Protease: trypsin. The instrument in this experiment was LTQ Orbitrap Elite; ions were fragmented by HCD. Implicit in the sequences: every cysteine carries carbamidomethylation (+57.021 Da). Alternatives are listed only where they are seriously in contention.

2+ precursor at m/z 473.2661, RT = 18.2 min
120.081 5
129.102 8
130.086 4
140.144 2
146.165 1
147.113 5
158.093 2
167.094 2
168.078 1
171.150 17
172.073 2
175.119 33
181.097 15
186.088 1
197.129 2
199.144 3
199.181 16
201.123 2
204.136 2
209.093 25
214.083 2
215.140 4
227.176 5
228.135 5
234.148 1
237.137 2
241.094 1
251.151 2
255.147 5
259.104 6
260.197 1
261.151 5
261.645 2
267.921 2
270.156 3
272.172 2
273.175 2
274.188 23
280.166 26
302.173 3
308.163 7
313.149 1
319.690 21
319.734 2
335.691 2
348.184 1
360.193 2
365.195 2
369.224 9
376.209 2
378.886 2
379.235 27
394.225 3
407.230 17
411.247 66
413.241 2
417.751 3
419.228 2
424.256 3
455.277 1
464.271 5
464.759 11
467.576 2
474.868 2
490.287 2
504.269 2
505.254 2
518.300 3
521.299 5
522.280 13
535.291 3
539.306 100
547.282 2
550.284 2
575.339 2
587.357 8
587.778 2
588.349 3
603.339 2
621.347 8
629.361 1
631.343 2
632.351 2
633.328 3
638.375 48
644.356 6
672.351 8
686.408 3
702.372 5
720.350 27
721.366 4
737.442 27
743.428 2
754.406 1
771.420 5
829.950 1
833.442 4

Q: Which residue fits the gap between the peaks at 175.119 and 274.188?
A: A difference of 99.069 is observed; it matches valine (V), residue mass 99.068.

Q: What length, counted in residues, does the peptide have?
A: Number of residues: 8.

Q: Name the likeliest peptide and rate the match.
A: [Gln->pyro-Glu]-QPVVQHVR
Confidence: 99%

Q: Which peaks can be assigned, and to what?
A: 539.31 -> y4; 411.25 -> y3; 638.38 -> y5; 175.12 -> y1; 379.24 -> a4; 737.44 -> y6; 280.17 -> a3; 209.09 -> b2; 274.19 -> y2; 319.69 -> y5^2; 171.15 -> internal-VV-CO; 407.23 -> b4; 181.10 -> a2; 522.28 -> y4-NH3; 464.76 -> p-NH3^2; 369.22 -> y6^2; 672.35 -> b6; 621.35 -> y5-NH3; 308.16 -> b3; 644.36 -> a6; 228.14 -> internal-VQ; 771.42 -> b7; 521.30 -> y4-H2O; 424.26 -> internal-PVVQ; 199.14 -> internal-VV; 417.75 -> y7^2; 535.29 -> b5; 270.16 -> y4^2; 394.23 -> y3-NH3; 197.13 -> internal-PV; 261.65 -> y4-NH3^2; 158.09 -> y1-NH3; 237.14 -> internal-HV; 365.20 -> internal-VQH

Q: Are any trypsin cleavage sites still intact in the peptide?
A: None present.

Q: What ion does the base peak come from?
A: The m/z 539.306 peak is y4, meaning the last 4 residues (QHVR), charge 1+.

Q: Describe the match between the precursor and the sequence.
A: Theory gives m/z 473.2669; the error is then -1.6 ppm.

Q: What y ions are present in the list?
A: y1, y2, y3, y4, y5, y6 and y7.